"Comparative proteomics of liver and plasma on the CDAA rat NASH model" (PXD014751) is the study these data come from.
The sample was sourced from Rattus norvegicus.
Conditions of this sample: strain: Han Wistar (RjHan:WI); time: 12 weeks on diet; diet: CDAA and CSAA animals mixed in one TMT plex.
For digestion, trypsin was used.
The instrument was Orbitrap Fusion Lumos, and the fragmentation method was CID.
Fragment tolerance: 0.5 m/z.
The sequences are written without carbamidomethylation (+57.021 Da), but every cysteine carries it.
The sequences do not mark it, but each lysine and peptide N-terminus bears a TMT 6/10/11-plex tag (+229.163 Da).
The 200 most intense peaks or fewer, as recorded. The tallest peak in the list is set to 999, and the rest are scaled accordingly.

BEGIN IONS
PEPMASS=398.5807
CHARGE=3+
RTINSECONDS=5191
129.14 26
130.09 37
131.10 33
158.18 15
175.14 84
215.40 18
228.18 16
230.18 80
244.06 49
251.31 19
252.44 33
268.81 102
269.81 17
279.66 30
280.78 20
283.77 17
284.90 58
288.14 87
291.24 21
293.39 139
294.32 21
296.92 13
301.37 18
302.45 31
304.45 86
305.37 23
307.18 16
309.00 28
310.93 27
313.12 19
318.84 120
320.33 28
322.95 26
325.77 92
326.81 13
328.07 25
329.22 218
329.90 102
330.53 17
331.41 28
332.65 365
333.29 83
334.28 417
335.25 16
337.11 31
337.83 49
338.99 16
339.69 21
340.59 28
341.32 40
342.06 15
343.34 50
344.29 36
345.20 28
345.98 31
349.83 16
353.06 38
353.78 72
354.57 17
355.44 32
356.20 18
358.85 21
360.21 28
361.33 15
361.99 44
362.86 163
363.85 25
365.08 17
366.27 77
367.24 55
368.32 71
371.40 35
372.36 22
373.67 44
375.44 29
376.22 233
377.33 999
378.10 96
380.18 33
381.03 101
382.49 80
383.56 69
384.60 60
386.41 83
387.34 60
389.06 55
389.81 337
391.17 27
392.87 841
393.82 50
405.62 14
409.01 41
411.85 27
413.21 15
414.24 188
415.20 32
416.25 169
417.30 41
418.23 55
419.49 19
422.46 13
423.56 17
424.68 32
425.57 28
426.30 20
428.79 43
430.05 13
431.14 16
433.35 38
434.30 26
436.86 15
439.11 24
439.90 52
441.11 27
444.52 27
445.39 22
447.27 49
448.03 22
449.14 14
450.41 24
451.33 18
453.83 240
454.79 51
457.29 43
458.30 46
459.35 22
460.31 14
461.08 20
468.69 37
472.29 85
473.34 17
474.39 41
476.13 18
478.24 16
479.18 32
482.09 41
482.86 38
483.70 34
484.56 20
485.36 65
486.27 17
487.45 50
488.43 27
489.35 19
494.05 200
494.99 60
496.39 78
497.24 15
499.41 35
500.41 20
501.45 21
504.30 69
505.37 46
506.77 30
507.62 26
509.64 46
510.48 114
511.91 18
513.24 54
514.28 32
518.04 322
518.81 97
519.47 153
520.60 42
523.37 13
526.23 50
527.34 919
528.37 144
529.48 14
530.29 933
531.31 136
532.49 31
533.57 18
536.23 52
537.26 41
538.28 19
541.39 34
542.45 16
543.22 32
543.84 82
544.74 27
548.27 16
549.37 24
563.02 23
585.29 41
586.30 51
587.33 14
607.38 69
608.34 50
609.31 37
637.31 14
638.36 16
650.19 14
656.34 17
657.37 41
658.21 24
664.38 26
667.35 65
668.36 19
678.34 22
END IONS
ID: LALHNQIR
How sure: very high
Runners-up: none
Modified residues: only the fixed ones
Error: -3.4 ppm
Share of listed intensity explained: 38%
Bonds covered: 6 of 7
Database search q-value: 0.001
Source protein: Regulator of nonsense transcripts 1 (Upf1, A0A0U1RS25)
Organism: Rattus norvegicus
Observed mass: 1192.720 Da
Ion assignments: y_1 175.14, y_2 288.14, b_4^2 332.65, y_5^2 334.28, a_2 386.41, b_5^2 389.81, prec-H2O^3 392.87, b_2 414.24, b_2 13C 415.20, y_3 416.25, y_3 13C 417.30, b_6^2 453.83, b_7^2 510.48, b_3 527.34, b_3 13C 528.37, y_4 530.29, y_4 13C 531.31, b_4 664.38, y_5 667.35, y_5 13C 668.36